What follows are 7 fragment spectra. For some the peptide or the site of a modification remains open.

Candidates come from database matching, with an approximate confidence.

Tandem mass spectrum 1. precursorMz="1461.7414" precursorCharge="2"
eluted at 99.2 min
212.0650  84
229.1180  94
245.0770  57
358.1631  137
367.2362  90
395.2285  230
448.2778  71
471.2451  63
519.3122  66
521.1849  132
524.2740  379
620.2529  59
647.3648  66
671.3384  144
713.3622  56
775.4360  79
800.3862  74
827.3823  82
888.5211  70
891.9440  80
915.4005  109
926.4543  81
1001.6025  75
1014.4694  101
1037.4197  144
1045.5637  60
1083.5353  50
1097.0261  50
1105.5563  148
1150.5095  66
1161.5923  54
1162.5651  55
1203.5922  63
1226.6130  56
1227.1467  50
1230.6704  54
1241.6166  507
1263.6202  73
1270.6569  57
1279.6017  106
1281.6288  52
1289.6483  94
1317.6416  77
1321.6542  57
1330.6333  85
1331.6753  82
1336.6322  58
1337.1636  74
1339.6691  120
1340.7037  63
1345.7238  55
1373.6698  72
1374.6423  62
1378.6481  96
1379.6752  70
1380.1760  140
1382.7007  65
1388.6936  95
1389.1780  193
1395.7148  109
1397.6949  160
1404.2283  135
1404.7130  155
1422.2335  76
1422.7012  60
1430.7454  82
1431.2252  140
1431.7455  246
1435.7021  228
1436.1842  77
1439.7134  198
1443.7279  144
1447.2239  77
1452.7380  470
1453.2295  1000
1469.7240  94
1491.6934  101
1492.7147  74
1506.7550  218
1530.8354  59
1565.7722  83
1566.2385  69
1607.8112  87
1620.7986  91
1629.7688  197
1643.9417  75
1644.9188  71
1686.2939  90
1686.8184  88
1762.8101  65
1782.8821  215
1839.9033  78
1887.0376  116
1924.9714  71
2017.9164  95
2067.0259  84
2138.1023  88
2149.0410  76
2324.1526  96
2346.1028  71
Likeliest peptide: DELILEGNDIELVSNSAALIQQATTVK with a potassium ion in place of a proton (+37.956 Da) (unlocalised), probability 0.90
Peaks accounted for: 1453.2295: parent-NH3^2 | 1452.7380: parent-H2O^2 | 1105.5563: y21^2 | 1037.4197: b9 | 358.1631: b3 | 1404.2283: y26^2 | 1395.7148: y26-NH3^2 | 1491.6934: b13 | 2017.9164: b19-NH3 | 775.4360: y7 | 1001.6025: y9 | 1643.9417: y16 | 448.2778: y4 | 888.5211: y8 | 1150.5095: b10 | 519.3122: y5 | 647.3648: y6 | 1762.8101: b16-NH3 | 471.2451: b4 | 1374.6423: b12-H2O | 1530.8354: y15 | 245.0770: b2 | 713.3622: b6 | 1226.6130: y23^2 | 1097.0261: y21-NH3^2

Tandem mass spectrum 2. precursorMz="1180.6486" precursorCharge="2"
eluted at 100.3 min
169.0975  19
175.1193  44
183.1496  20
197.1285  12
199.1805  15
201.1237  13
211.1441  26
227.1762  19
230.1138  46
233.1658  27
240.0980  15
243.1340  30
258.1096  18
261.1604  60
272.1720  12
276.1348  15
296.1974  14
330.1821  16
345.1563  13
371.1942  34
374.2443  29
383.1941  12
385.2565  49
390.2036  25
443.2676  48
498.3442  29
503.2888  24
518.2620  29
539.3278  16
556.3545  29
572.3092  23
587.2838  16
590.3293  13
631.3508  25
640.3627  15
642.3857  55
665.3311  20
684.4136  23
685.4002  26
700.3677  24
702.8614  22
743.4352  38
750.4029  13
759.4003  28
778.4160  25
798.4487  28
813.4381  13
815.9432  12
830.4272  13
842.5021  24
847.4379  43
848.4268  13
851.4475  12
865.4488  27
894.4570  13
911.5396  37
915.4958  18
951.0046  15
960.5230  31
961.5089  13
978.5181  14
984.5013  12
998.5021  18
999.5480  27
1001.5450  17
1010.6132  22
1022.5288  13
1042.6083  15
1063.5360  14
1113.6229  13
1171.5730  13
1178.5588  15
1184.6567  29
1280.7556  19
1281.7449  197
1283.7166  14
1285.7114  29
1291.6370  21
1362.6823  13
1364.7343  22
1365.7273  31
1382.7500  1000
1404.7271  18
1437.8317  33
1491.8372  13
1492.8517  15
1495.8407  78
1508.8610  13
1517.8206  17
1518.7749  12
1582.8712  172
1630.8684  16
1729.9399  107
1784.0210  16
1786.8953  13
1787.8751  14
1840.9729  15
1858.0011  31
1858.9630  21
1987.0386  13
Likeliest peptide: LFLEQFSIPTC[+71.0371]VLNGELPLR, probability 0.75
Peaks accounted for: 1382.7500: y12 | 1582.8712: y14 | 1729.9399: y15 | 1495.8407: y13 | 261.1604: b2 | 385.2565: y3 | 230.1138: int(EQ-CO) | 175.1193: y1 | 847.4379: b7-H2O | 911.5396: y8 | 371.1942: int(LEQ) | 1365.7273: y12-NH3 | 1858.0011: y16 | 960.5230: b8-H2O | 243.1340: int(LE) | 1184.6567: y10 | 498.3442: y4 | 374.2443: b3 | 518.2620: int(FLEQ) | 1285.7114: y11 | 798.4487: y7 | 865.4488: b7 | 233.1658: a2 | 211.1441: int(IP) | 390.2036: int(FLE) | 631.3508: b5 | 778.4160: b6 | 503.2888: b4 | 684.4136: y6 | 1364.7343: y12-H2O | 1010.6132: y9 | 183.1496: int(IP-CO) | 258.1096: int(EQ) | 1840.9729: y16-NH3 | 240.0980: int(EQ-H2O) | 276.1348: int(QF) | 978.5181: b8 | 201.1237: int(SI) | 961.5089: b8-NH3 | 1987.0386: y17 | 848.4268: b7-NH3

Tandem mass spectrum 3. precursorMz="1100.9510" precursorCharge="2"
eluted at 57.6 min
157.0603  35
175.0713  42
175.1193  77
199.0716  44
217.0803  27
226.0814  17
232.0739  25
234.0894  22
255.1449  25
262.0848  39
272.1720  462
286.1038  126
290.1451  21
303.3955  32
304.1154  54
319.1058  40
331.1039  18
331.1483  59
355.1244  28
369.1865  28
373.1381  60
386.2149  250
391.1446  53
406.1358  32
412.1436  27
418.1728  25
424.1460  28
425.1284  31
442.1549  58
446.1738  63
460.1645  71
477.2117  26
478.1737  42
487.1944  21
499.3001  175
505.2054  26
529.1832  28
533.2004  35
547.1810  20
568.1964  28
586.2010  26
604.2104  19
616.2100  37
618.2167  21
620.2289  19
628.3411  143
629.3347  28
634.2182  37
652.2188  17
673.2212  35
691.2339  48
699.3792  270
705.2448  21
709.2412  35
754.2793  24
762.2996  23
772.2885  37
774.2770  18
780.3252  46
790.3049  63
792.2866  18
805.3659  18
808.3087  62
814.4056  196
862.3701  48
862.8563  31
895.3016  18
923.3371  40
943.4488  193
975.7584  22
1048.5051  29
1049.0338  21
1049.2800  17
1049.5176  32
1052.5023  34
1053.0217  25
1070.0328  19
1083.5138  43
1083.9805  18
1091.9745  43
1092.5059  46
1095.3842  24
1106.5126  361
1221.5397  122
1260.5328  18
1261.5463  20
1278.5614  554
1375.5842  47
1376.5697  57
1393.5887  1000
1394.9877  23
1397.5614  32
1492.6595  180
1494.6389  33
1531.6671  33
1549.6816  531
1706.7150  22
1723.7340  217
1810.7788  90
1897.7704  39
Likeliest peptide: SSESSC[+71.0371]GVDGDYEDAELNPR, probability 0.90
Modified residues: propionamide on C6
Share of listed intensity explained: 81%
Peaks accounted for: 1393.5887: y12 | 1278.5614: y11 | 1549.6816: y14 | 272.1720: y2 | 1106.5126: y9 | 699.3792: y6 | 386.2149: y3 | 1723.7340: y15 | 814.4056: y7 | 943.4488: y8 | 1492.6595: y13 | 499.3001: y4 | 628.3411: y5 | 286.1038: b3-H2O | 1221.5397: y10 | 175.1193: y1 | 460.1645: b5-H2O | 446.1738: int(C[+71.0371]GVD) | 790.3049: b8-H2O | 808.3087: b8 | 373.1381: b4-H2O | 1376.5697: y12-NH3 | 304.1154: b3 | 391.1446: b4 | 691.2339: b7-H2O | 862.3701: y15^2 | 1375.5842: y12-H2O | 780.3252: a8 | 199.0716: int(SE-H2O) | 175.0713: b2 | 478.1737: b5 | 319.1058: int(SC[+71.0371]G) | 923.3371: b9 | 1897.7704: y17 | 262.0848: int(SC[+71.0371]) | 634.2182: b6-H2O | 709.2412: b7 | 157.0603: b2-H2O | 1531.6671: y14-H2O | 369.1865: y3-NH3 | 217.0803: int(SE) | 255.1449: y2-NH3 | 418.1728: int(SC[+71.0371]GV) | 232.0739: int(C[+71.0371]G) | 1095.3842: b11 | 234.0894: int(SC[+71.0371]-CO) | 1706.7150: y15-NH3 | 1261.5463: y11-NH3 | 652.2188: b6

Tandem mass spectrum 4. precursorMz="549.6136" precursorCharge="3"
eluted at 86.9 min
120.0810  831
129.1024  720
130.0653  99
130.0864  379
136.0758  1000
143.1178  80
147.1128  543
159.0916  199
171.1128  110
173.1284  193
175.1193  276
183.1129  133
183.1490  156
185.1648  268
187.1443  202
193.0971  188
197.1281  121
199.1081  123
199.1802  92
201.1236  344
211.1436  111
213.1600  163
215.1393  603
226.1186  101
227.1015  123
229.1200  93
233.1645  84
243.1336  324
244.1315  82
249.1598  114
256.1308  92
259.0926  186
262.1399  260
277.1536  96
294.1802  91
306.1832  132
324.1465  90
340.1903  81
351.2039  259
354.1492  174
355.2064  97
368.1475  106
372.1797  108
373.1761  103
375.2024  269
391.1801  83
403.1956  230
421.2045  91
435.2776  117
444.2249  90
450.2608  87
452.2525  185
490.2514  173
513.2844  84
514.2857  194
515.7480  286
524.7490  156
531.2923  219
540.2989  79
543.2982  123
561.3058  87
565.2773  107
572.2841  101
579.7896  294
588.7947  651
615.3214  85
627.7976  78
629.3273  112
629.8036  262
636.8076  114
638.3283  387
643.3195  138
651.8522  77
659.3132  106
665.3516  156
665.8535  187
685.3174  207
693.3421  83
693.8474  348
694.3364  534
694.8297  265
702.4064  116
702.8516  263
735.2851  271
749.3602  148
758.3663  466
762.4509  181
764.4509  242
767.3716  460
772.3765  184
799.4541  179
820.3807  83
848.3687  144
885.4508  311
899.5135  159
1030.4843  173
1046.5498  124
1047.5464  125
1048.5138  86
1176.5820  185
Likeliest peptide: IEEVPELPLVVEDK with a calcium ion in place of two protons (+37.947 Da) (unlocalised), probability 0.90
Peaks accounted for: 129.1024: y1-H2O | 588.7947: y10^2 | 215.1393: a2 | 147.1128: y1 | 694.3364: y12-NH3^2 | 758.3663: y13-H2O^2 | 767.3716: y13^2 | 638.3283: y11^2 | 130.0864: y1-NH3 | 693.8474: y12-H2O^2 | 243.1336: b2 | 579.7896: y10-H2O^2 | 735.2851: b6 | 702.8516: y12^2 | 262.1399: y2 | 1176.5820: y10 | 799.4541: y7 | 490.2514: y4 | 848.3687: b7 | 702.4064: y6 | 629.3273: y11-H2O^2 | 372.1797: b3 | 373.1761: y3-H2O | 820.3807: a7 | 391.1801: y3 | 244.1315: y2-H2O

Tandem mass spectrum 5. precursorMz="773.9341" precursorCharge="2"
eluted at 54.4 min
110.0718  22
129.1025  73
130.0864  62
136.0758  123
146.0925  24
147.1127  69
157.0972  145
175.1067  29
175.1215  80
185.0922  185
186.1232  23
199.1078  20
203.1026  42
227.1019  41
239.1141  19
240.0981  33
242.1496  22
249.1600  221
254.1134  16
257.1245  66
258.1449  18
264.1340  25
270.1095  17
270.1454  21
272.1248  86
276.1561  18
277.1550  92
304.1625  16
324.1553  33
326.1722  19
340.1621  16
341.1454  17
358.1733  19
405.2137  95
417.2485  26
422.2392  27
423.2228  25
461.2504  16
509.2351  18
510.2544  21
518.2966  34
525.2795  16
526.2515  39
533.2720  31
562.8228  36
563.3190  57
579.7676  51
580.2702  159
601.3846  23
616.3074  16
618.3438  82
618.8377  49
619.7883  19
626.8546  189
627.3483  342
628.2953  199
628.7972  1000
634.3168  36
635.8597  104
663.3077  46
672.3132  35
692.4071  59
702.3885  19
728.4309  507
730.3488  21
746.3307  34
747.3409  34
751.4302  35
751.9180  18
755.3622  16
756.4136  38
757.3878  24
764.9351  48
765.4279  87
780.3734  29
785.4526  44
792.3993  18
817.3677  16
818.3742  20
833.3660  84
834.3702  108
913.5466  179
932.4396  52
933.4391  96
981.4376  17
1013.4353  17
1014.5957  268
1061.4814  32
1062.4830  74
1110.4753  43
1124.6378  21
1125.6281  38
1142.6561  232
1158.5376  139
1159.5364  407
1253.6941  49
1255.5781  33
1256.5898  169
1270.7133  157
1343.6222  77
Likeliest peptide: YIQQTK[+57.0215]PLTLER, probability 0.75
Peaks accounted for: 728.4309: y6 | 627.3483: y10-NH3^2 | 1014.5957: y8 | 1142.6561: y9 | 249.1600: a2 | 626.8546: y10-H2O^2 | 913.5466: y7 | 1270.7133: y10 | 136.0758: immonium Y | 635.8597: y10^2 | 405.2137: b3 | 277.1550: b2 | 765.4279: parent-NH3^2 | 175.1215: y1 | 692.4071: y11^2 | 563.3190: y9-NH3^2 | 1253.6941: y10-NH3 | 764.9351: parent-H2O^2 | 1125.6281: y9-NH3 | 634.3168: b5 | 562.8228: y9-H2O^2 | 518.2966: y4 | 533.2720: b4 | 417.2485: y3 | 1124.6378: y9-H2O | 358.1733: int(QQT) | 616.3074: b5-H2O | 340.1621: int(QQT-H2O) | 304.1625: y2

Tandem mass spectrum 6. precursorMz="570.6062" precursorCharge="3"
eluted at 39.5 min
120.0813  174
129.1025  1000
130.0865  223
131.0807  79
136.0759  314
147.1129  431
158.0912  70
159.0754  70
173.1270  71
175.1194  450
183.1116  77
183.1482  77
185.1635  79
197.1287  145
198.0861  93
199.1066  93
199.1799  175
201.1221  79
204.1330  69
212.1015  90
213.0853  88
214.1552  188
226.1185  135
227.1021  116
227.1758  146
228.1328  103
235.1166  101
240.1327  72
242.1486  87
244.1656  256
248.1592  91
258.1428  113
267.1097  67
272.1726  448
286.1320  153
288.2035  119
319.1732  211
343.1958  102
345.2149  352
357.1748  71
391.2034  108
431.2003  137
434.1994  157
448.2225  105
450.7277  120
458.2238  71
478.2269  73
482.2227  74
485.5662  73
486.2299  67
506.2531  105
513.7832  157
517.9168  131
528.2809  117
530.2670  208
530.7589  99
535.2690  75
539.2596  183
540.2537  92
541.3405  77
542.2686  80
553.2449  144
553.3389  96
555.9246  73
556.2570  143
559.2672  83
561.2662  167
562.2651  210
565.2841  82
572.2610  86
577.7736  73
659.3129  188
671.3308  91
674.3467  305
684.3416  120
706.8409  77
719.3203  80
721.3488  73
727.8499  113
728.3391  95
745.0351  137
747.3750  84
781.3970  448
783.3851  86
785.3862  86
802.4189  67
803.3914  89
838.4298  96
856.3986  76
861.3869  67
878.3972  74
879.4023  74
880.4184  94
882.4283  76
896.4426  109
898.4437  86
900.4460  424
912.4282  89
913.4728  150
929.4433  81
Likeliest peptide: [+57.0215]-TPHYGSQTPLHDGSR, probability 0.70 or TPH[+57.0215]YGSQTPLHDGSR, probability 0.15
The site of the modification is ambiguous.
Peaks accounted for for the first candidate: 175.1194: y1 | 781.3970: y7 | 136.0759: immonium Y | 319.1732: y3 | 659.3129: y12^2 | 561.2662: b10-H2O^2 | 434.1994: y4 | 286.1320: y5^2 | 553.2449: y5-H2O | 556.2570: b4 | 517.9168: y14^3 | 684.3416: y6 | 727.8499: y13^2 | 391.2034: y7^2 | 228.1328: a2 | 719.3203: y13-NH3^2 | 131.0807: a1 | 882.4283: y8 | 577.7736: y11^2 | 485.5662: y13^3 | 158.0912: y1-NH3 | 159.0754: b1

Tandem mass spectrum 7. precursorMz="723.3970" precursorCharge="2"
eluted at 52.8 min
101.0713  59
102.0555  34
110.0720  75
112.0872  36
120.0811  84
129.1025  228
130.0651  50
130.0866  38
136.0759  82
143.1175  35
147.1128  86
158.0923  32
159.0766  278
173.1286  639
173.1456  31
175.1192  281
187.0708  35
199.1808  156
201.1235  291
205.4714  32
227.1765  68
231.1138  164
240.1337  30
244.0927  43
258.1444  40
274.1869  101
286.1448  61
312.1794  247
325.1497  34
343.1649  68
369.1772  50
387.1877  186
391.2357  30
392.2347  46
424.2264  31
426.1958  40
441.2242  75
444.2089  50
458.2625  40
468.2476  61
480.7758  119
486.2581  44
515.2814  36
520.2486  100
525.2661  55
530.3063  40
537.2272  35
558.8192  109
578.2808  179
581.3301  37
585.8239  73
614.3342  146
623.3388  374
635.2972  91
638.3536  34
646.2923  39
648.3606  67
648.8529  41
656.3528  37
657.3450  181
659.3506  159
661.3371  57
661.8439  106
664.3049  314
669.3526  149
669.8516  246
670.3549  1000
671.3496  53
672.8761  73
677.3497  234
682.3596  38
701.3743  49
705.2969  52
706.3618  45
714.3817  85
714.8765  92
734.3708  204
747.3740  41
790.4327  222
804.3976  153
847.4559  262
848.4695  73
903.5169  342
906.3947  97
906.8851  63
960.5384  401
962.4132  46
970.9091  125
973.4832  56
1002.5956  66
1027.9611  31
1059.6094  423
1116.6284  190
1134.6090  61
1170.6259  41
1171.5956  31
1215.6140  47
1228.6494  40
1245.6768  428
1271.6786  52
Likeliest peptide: TVEGVLIVH[+57.0215]EHR, probability 0.45 or TVE[+57.0215]GVLIVHEHR, probability 0.05
The site of the modification is ambiguous.
Peaks accounted for for the first candidate: 173.1286: a2 | 1245.6768: y10 | 1059.6094: y8 | 960.5384: y7 | 623.3388: y10^2 | 201.1235: b2 | 175.1192: y1 | 159.0766: int(EG-CO) | 847.4559: y6 | 312.1794: y2 | 734.3708: y5 | 1116.6284: y9 | 387.1877: b4 | 199.1808: int(LI-CO) | 614.3342: y10-H2O^2 | 480.7758: y7^2 | 558.8192: y9^2 | 714.8765: parent-NH3^2 | 635.2972: y4 | 110.0720: immonium H | 441.2242: y3 | 672.8761: y11^2 | 227.1765: int(LI) | 1134.6090: b10 | 468.2476: b5-H2O | 1271.6786: b11 | 369.1772: b4-H2O | 486.2581: b5 | 1228.6494: y10-NH3 | 530.3063: y8^2 | 458.2625: a5 | 581.3301: b6-H2O | 112.0872: immonium R-NH3 | 187.0708: int(EG) | 102.0555: immonium E | 158.0923: y1-NH3 | 424.2264: y6^2

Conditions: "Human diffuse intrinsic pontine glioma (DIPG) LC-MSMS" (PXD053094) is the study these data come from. Sample origin: Homo sapiens. Sample conditions: material: anti-Flag immunoprecipitate from whole-cell lysate; extract: Flag affinity pull-down, SDS-PAGE gel bands. enzyme=trypsin. MS2 spectra: HCD, acquired on Q Exactive HF.